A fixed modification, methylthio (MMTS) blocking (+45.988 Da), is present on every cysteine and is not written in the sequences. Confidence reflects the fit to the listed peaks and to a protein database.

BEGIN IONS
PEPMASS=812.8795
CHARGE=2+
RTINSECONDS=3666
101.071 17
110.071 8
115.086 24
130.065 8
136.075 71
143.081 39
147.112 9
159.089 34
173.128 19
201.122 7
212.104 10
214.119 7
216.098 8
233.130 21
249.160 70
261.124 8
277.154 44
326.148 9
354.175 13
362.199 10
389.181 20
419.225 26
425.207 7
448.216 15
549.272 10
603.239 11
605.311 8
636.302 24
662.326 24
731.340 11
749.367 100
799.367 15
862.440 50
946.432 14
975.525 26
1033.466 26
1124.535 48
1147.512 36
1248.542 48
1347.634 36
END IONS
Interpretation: AAAGTECLISGWGNTK (99%)
Modified residues: only the fixed ones | Elemental formula: C68H109N19O23S2 | Theoretical neutral mass: 1623.7385 Da | Precursor mass error: +3.7 ppm | Matched intensity: 40% | Backbone bonds with an ion: 11 of 15 | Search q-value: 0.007 | From protein: Trypsin (P00761) | Protein's organism: Sus scrofa | Termini: one end was not made by the enzyme | Order not shown by the fragments: G4-E6, N14-T15
What each peak is: 115.086 is a(2), 143.081 is b(2), 147.112 is y(1), 214.119 is b(3), 354.175 is b(5)-H2O, 362.199 is y(3), 419.225 is y(4), 605.311 is y(5), 662.326 is y(6), 731.340 is y(7)-H2O, 749.367 is y(7), 862.440 is y(8), 975.525 is y(9), 1124.535 is y(10)

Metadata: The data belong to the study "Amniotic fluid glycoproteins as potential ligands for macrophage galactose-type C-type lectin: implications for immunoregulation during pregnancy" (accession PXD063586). The analysed material came from Homo sapiens. The study tests whether human amniotic fluid glycoproteins bind the macrophage galactose-type C-type lectin (MGL, CLEC10A), a possible immunoregulatory route during pregnancy. Amniotic fluid proteins were isolated by MGL pull-down and by the GalNAc-binding lectins WFL and VVL, and identified by LC-MS/MS. MGL-isolated proteins were also separated by gel into fractions. Sample conditions: material: amniotic fluid. Digested with trypsin. Mass spectrometer used: Orbitrap Exploris 480.